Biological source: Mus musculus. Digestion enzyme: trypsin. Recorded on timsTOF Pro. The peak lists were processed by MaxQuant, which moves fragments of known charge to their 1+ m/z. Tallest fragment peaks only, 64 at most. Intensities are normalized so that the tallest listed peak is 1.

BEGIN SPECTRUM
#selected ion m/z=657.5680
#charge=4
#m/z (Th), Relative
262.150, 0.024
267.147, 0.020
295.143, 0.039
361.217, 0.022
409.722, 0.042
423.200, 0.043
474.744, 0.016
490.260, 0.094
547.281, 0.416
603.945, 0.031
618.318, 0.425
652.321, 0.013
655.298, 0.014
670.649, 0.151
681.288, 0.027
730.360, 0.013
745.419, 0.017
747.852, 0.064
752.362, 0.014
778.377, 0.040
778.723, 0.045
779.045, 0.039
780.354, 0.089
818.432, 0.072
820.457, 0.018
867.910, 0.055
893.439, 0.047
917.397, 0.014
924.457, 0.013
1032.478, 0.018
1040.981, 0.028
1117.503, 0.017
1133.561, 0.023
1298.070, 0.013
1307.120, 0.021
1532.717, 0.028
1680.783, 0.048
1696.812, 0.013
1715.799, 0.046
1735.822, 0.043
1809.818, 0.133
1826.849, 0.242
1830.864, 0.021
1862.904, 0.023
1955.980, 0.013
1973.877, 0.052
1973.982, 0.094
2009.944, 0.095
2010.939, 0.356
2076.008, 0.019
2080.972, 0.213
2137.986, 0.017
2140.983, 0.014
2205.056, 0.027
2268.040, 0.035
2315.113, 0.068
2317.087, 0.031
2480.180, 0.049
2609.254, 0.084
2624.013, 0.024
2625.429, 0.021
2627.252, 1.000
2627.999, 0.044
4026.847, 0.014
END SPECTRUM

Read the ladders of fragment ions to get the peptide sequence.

The uncharged mass of the precursor at m/z 657.5680 (4+) is 2626.243 Da.

Here is the y series, read from the C-terminus and starting from water plus a proton (19.018):
y2 262.150: +243.132 = maybe D + K, or R + S; order not shown
y3 361.217: +99.067 = V
y4 490.260: +129.043 = E
y5 547.281: +57.021 = G
y6 618.318: +71.037 = A
y(n) 818.432: +200.114 = maybe L/I + S, or T + V; order not shown
y(n) 1133.561: +315.129 = maybe E + W; order not shown
y(n) 2076.008: +942.447 = residues not identified by this step
y(n) 2205.056: +129.048 = E
y(n) 2480.180: +275.124 = maybe F + Q, or K + M(+15.99); order not shown
Difference between MH+ and the last y ion: 147.07 = F

From a start of one proton (1.007), the b ions read from the N-terminal end:
b2 295.143: +294.136 = a gap consistent with F + F
b3 423.200: +128.057 = Q
b5 681.288: +258.088 = a gap consistent with E + E
b6 780.354: +99.066 = V
b7 893.439: +113.085 = L/I
b(n) 1680.783: +787.344 = residues not identified by this step
b(n) 1809.818: +129.035 = E
b(n) 2009.944: +200.126 = maybe L/I + S, or T + V; order not shown
b(n) 2080.972: +71.028 = A
b(n) 2137.986: +57.014 = G

From b 295.143, y 2480.180 and the neutral mass: 147.07 = F
From b 681.288, y 2076.008 and the neutral mass: 129.04 = E
From b 893.439, y 1133.561 and the neutral mass: 601.26 = residues not identified by this step
From b 1680.783, y 1133.561 and the neutral mass: 186.09 = W

The steps fix FFQEEVL[601.26 Da]WE[200.126 Da]AGEV[243.132 Da], where a mass stands for residues that they leave open. Mass does not tell L from I, so L stands for either.

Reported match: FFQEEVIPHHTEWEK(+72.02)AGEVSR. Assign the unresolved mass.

PHHTE accounts for the 601.26 gap (calc. 601.261).
K(+72.02) accounts for the 200.126 gap (calc. 200.116).
SR accounts for the 243.132 gap (calc. 243.133).
Whole peptide: calculated 2626.245 Da, measured 2626.243.

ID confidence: 0.90
Annotation: 262.150: y2, 267.147: a2, 295.143: b2, 361.217: y3, 409.722: y7^2, 423.200: b3, 490.260: y4, 547.281: y5, 603.945: b14^3, 618.318: y6, 670.649: b15^3, 681.288: b5, 747.852: b12^2, 752.362: a6, 778.377: y19^3, 780.354: b6, 818.432: y7, 867.910: y14^2, 893.439: b7, 924.457: y15^2, 1032.478: b16-NH3^2, 1040.981: b16^2, 1133.561: y9, 1680.783: b13, 1809.818: b14, 1830.864: y15-NH3, 2009.944: b15, 2076.008: y17, 2080.972: b16, 2137.986: b17, 2205.056: y18, 2315.113: y19-H2O, 2480.180: y20, 2627.252: precursor